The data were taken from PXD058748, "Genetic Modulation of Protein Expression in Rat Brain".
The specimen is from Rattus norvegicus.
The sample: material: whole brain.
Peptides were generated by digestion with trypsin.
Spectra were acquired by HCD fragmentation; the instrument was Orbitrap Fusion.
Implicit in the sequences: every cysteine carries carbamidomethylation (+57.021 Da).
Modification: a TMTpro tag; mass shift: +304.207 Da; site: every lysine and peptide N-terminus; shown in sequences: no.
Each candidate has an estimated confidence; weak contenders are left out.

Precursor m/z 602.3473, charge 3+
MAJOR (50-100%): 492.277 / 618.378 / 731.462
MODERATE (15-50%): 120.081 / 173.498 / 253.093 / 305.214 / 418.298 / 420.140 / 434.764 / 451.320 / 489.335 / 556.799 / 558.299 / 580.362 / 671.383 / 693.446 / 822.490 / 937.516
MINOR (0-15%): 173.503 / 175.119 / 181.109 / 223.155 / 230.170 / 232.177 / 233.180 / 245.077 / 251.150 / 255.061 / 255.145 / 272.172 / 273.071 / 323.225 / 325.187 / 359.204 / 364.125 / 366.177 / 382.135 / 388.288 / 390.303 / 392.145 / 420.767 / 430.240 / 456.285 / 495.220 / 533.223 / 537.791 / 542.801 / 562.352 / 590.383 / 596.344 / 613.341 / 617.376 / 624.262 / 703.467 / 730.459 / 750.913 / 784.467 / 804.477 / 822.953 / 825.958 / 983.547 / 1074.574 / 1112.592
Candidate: HRQEQELEK
Confidence in the match: 70%
Assigned peaks:
* 451.320 = y1
* 580.362 = y2
* 693.446 = y3
* 822.490 = y4
* 983.547 = b5
* 492.277 = b5++
* 1112.592 = b6
* 556.799 = b6++
* 613.341 = b7++
* 562.352 = y2-H2O
* 804.477 = y4-H2O
* 596.344 = precursor-H2O+++